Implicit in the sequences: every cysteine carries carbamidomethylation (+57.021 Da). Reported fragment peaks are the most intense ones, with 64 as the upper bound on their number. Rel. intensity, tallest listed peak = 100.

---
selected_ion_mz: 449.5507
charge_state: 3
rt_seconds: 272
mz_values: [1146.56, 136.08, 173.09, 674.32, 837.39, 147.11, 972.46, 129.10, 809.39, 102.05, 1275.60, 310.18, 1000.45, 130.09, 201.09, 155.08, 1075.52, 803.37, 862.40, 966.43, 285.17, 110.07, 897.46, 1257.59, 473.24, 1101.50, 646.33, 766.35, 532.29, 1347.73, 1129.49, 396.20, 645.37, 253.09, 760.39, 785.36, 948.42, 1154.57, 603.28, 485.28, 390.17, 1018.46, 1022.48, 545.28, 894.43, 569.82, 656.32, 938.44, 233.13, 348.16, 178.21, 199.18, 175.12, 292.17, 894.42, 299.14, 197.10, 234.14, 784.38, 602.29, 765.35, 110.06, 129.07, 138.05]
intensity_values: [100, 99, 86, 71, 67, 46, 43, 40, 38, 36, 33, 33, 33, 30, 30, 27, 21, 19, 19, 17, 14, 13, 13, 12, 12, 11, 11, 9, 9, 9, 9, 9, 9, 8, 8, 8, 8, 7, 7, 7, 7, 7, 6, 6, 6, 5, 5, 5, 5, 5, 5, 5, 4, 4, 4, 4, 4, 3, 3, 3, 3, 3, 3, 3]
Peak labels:
  147.11 y1
  310.18 y2
  473.24 y3
  602.29 y4
  765.35 y5
  862.40 y6
  1075.52 y8
  1146.56 y9
  1275.60 y10
  201.09 b2
  129.10 y1-H2O
  130.09 y1-NH3
  292.17 y2-H2O
  1257.59 y10-H2O
  173.09 a2
  129.07 int. AG
  285.17 int. AGR
  390.17 int. PYE
  102.05 imm. E
  136.08 imm. Y
Matches: {"AEAGRPYEYYK": 0.99}
Modified residues: none | Formula: C62H87N15O19 | Precursor mass error: +0.0 ppm | Matched intensity: 53% | Bonds covered: 9 of 10 | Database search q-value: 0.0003 | Residues whose order the peaks leave open: G4-R5

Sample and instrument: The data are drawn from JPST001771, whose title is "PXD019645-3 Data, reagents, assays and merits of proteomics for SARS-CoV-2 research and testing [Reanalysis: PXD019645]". Recorded for this sample: material: cells. Proteolysis was carried out with trypsin. Instrument used: Orbitrap Fusion Lumos.